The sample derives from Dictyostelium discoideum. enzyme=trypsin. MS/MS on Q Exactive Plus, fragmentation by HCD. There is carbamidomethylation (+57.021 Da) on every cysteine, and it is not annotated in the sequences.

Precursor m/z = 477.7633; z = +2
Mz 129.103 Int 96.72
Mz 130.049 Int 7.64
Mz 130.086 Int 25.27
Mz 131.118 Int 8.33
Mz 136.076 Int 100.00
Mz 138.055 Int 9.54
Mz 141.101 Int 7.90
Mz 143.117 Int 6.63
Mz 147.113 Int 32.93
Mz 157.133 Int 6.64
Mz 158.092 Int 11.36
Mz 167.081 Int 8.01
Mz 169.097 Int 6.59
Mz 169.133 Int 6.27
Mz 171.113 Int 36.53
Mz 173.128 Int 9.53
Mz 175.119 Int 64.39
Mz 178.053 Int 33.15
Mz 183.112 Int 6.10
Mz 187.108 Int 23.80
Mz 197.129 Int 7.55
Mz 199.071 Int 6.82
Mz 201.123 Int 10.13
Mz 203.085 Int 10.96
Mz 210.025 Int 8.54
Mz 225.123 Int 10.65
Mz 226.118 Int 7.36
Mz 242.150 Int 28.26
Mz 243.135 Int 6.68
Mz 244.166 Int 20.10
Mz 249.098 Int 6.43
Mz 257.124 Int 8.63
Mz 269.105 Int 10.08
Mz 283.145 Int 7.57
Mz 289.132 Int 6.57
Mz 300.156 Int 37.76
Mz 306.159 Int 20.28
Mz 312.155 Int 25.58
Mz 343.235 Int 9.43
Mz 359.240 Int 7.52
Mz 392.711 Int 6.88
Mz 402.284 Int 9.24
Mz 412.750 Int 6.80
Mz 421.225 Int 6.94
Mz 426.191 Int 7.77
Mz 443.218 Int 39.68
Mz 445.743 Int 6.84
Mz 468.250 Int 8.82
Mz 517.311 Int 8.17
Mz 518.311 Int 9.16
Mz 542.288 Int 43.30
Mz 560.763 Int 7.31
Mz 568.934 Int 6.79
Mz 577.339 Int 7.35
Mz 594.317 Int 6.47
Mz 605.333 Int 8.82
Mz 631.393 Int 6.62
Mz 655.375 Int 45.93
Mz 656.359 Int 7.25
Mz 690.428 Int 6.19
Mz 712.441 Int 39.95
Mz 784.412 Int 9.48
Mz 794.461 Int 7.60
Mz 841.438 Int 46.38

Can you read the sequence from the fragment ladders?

Precursor: m/z 477.7633; charge: 2+; neutral mass: 953.512 Da.

The y series is read from the C-terminus and starts from water plus a proton (19.018):
y1 175.119: +156.101 = R
y2 306.159: +131.040 = M
y3 443.218: +137.059 = H
y4 542.288: +99.070 = V
y5 655.375: +113.087 = L/I
y6 784.412: +129.037 = E
y7 841.438: +57.026 = G
Spacing between the final y ion and MH+: 113.08 = L/I

With a proton (1.007) as the starting point, the b ladder from the N-terminus reads:
b2 171.113: +170.106 = maybe A + V, or G + L/I; order not shown
b3 300.156: +129.043 = E

With a calculated mass of 953.512 Da, LGELVHMR is the matched peptide. Caveat: nothing in these steps tells L from I.

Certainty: high, 99%
Annotation: 143.117 a2, 158.092 y1-NH3, 171.113 b2, 175.119 y1, 289.132 y2-NH3, 300.156 b3, 306.159 y2, 392.711 y6 2+, 421.225 y7 2+, 426.191 y3-NH3, 443.218 y3, 542.288 y4, 655.375 y5, 784.412 y6, 841.438 y7